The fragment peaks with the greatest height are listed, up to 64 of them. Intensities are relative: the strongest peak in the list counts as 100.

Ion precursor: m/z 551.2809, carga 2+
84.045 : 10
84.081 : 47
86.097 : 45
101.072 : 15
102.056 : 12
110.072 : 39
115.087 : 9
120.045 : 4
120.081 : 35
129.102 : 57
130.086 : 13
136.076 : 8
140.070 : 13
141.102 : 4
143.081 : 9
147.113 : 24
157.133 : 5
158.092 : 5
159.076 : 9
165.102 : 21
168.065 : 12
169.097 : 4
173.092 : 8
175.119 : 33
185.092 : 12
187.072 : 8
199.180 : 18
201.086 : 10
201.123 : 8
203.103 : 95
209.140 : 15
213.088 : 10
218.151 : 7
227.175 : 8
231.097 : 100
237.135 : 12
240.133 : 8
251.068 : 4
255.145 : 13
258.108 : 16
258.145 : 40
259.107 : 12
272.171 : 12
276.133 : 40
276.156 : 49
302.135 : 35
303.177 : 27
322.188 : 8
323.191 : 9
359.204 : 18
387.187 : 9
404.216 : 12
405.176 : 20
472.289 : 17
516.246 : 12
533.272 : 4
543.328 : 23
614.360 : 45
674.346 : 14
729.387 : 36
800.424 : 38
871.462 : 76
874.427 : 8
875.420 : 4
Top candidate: TEAADAALSPR (prob. 99%)
Formula: C45H76N14O18
Theoretical neutral mass: 1100.5462 Da
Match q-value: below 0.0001
Protein's organism: Myxococcus xanthus
Measured neutral mass: 1100.547 Da
Order not fixed by the main ion series: T1-E2
Assigned peaks: y1+ 175.119, y2+ 272.171, y3+ 359.204, y4+ 472.289, y5+ 543.328, y6+ 614.360, y7+ 729.387, y8+ 800.424, y9+ 871.462, b2+ 231.097, b3+ 302.135, y1-NH3+ 158.092, y2-NH3+ 255.145, b2-H2O+ 213.088, a2+ 203.103, int. AA-CO 115.087, int. AA 143.081, int. AD-CO 159.076, int. EA-CO 173.092, int. SP 185.092, int. AD 187.072, int. EA 201.086, int. LS 201.123, int. AAD 258.108, imm E-H2O 84.045, imm L/I 86.097, imm E 102.056

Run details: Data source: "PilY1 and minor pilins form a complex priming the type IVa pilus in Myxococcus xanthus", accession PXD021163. The analysed material came from Myxococcus xanthus DK 1622. Conditions of this sample: strain: DK1622 derivative. The peptides come from proteins digested with trypsin. MS instrument: Q Exactive.